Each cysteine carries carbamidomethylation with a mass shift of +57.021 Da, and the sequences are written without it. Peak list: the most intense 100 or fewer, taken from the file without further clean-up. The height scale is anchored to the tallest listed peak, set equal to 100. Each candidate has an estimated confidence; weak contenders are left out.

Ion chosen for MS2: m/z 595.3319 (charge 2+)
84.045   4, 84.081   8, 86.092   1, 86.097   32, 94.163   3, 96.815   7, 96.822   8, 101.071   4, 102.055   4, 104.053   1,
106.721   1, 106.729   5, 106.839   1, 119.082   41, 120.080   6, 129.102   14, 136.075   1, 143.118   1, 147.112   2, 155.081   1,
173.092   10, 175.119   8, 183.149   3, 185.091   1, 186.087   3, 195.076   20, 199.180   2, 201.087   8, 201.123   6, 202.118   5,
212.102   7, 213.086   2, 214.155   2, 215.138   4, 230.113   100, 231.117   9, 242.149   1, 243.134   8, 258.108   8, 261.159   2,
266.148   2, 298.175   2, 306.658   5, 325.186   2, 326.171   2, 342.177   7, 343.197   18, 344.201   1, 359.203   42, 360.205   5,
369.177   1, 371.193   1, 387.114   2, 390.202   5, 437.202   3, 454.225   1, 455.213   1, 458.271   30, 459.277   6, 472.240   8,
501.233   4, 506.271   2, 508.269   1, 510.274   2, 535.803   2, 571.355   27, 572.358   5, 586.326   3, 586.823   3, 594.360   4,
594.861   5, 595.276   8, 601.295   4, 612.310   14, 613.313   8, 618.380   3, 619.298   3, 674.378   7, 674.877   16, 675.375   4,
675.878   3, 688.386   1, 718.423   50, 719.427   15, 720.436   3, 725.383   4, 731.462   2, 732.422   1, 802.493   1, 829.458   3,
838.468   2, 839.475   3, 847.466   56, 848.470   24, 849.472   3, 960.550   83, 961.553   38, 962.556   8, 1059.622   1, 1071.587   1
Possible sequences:
1. TQLEFIVPSR: 0.99
Elemental formula: C54H88N14O16
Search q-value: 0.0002
Order taken from the database: T1-Q2, P8-S9
Fragment annotation: b2+ = 230.113, y8+ = 960.550, y7+ = 847.466, y6+ = 718.423, y3+ = 359.203, y8+ 13C = 961.553, immonium L/I = 86.097, y4+ = 458.271, y5+ = 571.355, y7+ 13C = 848.470, b3+ = 343.197, y6+ 13C = 719.427, b2+ 13C = 231.117, y1+ = 175.119, y8+ 13C2 = 962.556, b4+ = 472.240, LE internal = 243.134, b2-H2O+ = 212.102, y3-NH3+ = 342.177, y4+ 13C = 459.277, immonium F = 120.080, a2+ = 202.118, LEF internal = 390.202, y3+ 13C = 360.205, y5+ 13C = 572.358, immonium E-H2O = 84.045, immonium E = 102.055, b5-H2O+ = 601.295, LE-CO internal = 215.138, immonium Q = 101.071, y7+ 13C2 = 849.472, y7-H2O+ = 829.458, precursor-H2O++ = 586.326, precursor-H2O++ 13C = 586.823, y6+ 13C2 = 720.436, b3-H2O+ = 325.186, y9-H2O++ = 535.803, b3-NH3+ = 326.171, QL-CO internal = 214.155, b2-NH3+ = 213.086, FI internal = 261.159, QL internal = 242.149, b4-NH3+ = 455.213, PS internal = 185.091, b3+ 13C = 344.201, b4-H2O+ = 454.225, y9-NH3+ = 1071.587, QLE internal = 371.193

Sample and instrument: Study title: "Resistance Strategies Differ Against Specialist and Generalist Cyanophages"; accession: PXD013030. Conditions of this sample: organism: Synechococcus; treatment: uninfected. Protein digestion was performed with trypsin. Data were collected with HCD fragmentation on Q Exactive.